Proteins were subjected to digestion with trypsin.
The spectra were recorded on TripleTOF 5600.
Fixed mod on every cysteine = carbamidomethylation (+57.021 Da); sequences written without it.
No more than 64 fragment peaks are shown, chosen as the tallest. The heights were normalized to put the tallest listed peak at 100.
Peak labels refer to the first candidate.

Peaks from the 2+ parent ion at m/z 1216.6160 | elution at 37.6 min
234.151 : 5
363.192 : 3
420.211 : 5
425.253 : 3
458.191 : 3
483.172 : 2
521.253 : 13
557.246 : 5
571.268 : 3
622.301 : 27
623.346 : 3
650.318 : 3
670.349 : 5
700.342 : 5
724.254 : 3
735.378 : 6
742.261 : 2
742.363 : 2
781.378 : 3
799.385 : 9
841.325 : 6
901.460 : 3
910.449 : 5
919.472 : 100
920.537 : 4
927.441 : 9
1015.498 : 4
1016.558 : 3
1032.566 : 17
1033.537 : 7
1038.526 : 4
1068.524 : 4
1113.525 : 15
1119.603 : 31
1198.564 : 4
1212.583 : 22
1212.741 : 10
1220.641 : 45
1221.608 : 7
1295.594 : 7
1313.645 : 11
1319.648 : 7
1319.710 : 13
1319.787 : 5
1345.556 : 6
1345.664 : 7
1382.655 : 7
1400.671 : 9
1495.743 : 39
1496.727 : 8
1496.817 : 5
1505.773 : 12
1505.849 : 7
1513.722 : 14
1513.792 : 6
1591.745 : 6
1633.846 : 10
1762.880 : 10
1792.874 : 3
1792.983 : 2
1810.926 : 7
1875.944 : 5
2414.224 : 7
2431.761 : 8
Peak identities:
363.192: y3
420.211: y4
521.253: y5
622.301: y6
735.378: y7
919.472: y9
1032.566: y10
1119.603: y11
1220.641: y12
1319.710: y13
1505.773: y14
1633.846: y15
1762.880: y16
1875.944: y17
1038.526: y19++
557.246: b6
670.349: b7
799.385: b8
927.441: b9
1113.525: b10
1212.583: b11
1313.645: b12
1400.671: b13
1810.926: b17
901.460: y9-H2O
781.378: b8-H2O
1382.655: b13-H2O
1495.743: b14-H2O
1496.727: b14-NH3
Match: VGAEAELEQWVTSLPSLTTGESK 0.99
Modifications: none; Elemental formula: C106H170N26O39; Share of listed intensity explained: 71%; Backbone bonds with an ion: 15 of 22; Measured neutral mass: 2431.217 Da; Residues the ladder does not order: V1-E4, A5-E6, P15-S16, E21-K23